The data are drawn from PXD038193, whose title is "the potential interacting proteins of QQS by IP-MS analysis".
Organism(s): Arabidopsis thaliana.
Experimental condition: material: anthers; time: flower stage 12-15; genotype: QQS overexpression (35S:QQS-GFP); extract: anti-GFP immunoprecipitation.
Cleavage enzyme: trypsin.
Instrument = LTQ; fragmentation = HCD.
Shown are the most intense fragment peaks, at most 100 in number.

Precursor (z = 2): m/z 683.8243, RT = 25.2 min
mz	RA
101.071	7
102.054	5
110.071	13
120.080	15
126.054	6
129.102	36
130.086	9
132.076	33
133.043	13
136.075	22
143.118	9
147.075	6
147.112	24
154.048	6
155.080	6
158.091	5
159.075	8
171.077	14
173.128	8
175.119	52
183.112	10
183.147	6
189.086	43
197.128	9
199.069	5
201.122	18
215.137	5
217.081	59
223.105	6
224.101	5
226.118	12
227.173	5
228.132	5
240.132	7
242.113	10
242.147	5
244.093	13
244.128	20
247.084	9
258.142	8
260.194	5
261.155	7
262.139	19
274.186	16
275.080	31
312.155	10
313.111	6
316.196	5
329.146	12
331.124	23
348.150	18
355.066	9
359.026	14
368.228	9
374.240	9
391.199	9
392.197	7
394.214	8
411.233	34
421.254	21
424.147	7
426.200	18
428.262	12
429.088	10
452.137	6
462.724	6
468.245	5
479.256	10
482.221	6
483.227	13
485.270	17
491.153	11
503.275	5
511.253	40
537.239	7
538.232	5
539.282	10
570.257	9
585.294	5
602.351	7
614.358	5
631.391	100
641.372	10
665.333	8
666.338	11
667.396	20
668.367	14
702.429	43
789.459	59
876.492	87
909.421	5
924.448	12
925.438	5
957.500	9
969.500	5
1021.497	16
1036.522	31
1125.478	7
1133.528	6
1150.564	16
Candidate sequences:
#1 SENC(cam)SSAPIFVR (secure)
PTMs: carbamidomethylation on C4; Error: -0.5 ppm; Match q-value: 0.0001; Measured neutral mass: 1365.634 Da; Residues whose order the peaks leave open: S1-E2, P8-I9
Matched peaks: 631.39 (y5), 876.49 (y8), 789.46 (y7), 217.08 (b2), 175.12 (y1), 189.09 (a2), 702.43 (y6), 1036.52 (y9), 331.12 (b3), 421.25 (y3), 1150.56 (y10), 274.19 (y2), 120.08 (imm F), 133.04 (imm C(cam)), 491.15 (b4), 313.11 (b3-18), 1133.53 (y10-17), 158.09 (y1-17), 102.05 (imm E), 199.07 (b2-18)